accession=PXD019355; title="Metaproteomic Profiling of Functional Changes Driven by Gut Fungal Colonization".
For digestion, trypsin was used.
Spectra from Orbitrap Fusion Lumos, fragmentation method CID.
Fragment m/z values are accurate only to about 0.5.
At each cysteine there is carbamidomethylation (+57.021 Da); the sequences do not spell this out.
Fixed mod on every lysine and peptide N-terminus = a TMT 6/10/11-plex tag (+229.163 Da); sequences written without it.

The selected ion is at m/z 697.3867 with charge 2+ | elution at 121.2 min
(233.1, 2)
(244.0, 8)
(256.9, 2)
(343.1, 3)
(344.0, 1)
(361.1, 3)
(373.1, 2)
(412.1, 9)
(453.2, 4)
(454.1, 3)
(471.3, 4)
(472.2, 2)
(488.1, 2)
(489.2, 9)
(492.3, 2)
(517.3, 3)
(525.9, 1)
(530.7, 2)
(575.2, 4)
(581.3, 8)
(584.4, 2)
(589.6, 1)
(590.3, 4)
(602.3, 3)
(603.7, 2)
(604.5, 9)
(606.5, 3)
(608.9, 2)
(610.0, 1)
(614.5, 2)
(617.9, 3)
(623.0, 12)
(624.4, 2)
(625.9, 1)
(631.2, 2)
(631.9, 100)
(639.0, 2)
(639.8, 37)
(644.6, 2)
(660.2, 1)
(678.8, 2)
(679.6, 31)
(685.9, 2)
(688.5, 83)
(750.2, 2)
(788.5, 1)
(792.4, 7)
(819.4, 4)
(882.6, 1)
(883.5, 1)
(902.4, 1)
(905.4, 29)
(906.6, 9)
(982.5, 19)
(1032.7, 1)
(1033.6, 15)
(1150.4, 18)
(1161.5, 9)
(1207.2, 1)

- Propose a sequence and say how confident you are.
  YVNWIQQTI (prob. 0.99)

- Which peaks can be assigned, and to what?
  y(3)-H2O	343.1
y(3)	361.1
y(4)-H2O	471.3
y(4)	489.2
b(2)	492.3
y(5)	602.3
b(3)	606.5
precursor-H2O²⁺	688.5
b(4)	792.4
b(5)	905.4
b(5)+i	906.6
b(6)	1033.6
b(7)	1161.5